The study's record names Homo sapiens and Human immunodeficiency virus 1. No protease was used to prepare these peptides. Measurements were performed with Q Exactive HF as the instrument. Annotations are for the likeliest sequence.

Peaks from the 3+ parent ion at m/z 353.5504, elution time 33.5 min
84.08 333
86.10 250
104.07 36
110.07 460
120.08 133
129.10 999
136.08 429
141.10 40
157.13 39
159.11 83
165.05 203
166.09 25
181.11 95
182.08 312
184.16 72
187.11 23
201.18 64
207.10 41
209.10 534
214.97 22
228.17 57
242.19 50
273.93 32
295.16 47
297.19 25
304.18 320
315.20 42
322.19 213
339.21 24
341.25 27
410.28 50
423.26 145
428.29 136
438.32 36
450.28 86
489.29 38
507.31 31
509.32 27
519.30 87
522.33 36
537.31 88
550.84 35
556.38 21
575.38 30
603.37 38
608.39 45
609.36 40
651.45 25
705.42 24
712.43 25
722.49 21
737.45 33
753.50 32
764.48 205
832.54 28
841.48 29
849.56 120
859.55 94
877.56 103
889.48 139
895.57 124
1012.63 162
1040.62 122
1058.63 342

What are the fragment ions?
y1 (182.08), y2 (295.16), y3 (423.26), y4 (522.33), y5 (609.36), y6 (737.45), b2 (209.10), b3 (322.19), b4 (450.28), b5 (537.31), b7 (764.48), b8 (877.56), b3-H2O (304.18), b5-H2O (519.30), b8-H2O (859.55), a2 (181.11), a5 (509.32), a8 (849.56), precursor (1058.63), internal-SV-CO (159.11), internal-SV (187.11), internal-VK (228.17), internal-IK (242.19), internal-KSV-H2O (297.19), internal-KSV (315.20), internal-VKI (341.25), internal-IKSV (428.29), immonium K-NH3 (84.08), immonium L/I (86.10), immonium H (110.07), immonium Y (136.08)

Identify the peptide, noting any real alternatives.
{"HAIKSVKIY": "secure"}

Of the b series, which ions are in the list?
b2, b3, b4, b5, b7 and b8.